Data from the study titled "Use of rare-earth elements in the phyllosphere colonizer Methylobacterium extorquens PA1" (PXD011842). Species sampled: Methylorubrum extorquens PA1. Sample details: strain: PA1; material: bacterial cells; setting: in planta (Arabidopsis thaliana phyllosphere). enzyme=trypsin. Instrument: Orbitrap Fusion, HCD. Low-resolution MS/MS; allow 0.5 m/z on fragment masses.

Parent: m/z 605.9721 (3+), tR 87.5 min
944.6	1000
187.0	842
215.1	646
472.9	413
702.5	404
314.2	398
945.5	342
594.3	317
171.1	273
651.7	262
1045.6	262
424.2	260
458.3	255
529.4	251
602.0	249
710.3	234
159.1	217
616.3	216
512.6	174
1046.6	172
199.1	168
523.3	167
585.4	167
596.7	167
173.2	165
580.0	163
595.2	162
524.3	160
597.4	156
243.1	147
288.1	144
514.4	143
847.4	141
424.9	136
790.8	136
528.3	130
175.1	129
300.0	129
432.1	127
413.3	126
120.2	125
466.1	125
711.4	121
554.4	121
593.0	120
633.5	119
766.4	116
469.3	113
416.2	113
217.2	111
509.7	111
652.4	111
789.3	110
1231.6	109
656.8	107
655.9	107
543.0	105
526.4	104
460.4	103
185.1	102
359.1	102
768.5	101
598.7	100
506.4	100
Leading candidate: DVVVTAWTPHWMFAR (prob. 0.99)
Calculated monoisotopic mass: 1814.8926 Da | Precursor error: +1.0 ppm | Share of listed intensity explained: 54% | Cleavages seen: 10 of 14 | Precursor neutral mass: 1814.894 Da | Stretches of unproven order: D1-V2, W11-A14
Annotation:
944.6 y7
187.0 a2
215.1 b2
472.9 y7++
702.5 y11++
314.2 b3
945.5 y7 iso1
651.7 y10++
1045.6 y8
424.2 y6++
710.3 y5
159.1 imm W
616.3 y9++
1046.6 y8 iso1
523.3 y8++
585.4 b6
514.4 b5 or y8-H2O++
847.4 y6
175.1 y1
413.3 b4
120.2 imm F
711.4 y5 iso1
1231.6 y9